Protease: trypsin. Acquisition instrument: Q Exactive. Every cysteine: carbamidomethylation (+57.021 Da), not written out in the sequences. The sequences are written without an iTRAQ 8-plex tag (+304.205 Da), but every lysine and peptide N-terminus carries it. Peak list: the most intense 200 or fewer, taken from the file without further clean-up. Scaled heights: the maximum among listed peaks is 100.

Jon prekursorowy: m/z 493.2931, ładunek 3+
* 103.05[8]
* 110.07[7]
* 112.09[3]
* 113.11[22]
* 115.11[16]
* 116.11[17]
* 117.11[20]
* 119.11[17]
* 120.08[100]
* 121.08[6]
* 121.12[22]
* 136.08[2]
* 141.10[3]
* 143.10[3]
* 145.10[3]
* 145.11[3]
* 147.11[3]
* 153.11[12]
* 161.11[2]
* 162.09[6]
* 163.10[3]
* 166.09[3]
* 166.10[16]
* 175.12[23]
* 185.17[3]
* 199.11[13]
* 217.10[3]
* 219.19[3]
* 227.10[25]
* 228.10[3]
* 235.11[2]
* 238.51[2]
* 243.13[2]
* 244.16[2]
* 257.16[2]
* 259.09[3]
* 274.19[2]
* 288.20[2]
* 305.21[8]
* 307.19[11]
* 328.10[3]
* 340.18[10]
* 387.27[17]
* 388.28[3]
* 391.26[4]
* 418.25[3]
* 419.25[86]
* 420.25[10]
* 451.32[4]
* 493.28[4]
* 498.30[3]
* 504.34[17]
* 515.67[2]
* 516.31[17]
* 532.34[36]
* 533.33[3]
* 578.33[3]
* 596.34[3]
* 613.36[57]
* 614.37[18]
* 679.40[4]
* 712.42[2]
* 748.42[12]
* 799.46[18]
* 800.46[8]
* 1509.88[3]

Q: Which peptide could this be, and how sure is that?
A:
1) NIFSVPEIVR - 0.99

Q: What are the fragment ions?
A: 419.25 = b1, 613.36 = y5, 532.34 = b2, 227.10 = internal PE, 175.12 = y1, 121.12 = reporter, 113.11 = reporter, 117.11 = reporter, 799.46 = y7, 614.37 = y5+i, 116.11 = reporter, 504.34 = a2, 119.11 = reporter, 516.31 = y4, 387.27 = y3, 115.11 = reporter, 199.11 = internal PE-CO, 748.42 = b4-H2O, 307.19 = y5(2+), 420.25 = b1+i, 340.18 = internal PEI, 800.46 = y7+i, 305.21 = intact tag, 391.26 = a1, 679.40 = b3, 596.34 = y5-NH3, 217.10 = internal FS-H2O, 533.33 = b2+i, 498.30 = y4-H2O, 228.10 = internal PE+i, 112.09 = imm R-NH3, 388.28 = y3+i, 274.19 = y2, 712.42 = y6, 243.13 = internal EI, 235.11 = internal FS, 257.16 = y2-NH3

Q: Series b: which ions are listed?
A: b1, b2 and b3.

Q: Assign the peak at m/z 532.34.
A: m/z 532.34 = b2; the first 2 residues (NI), charge 1+.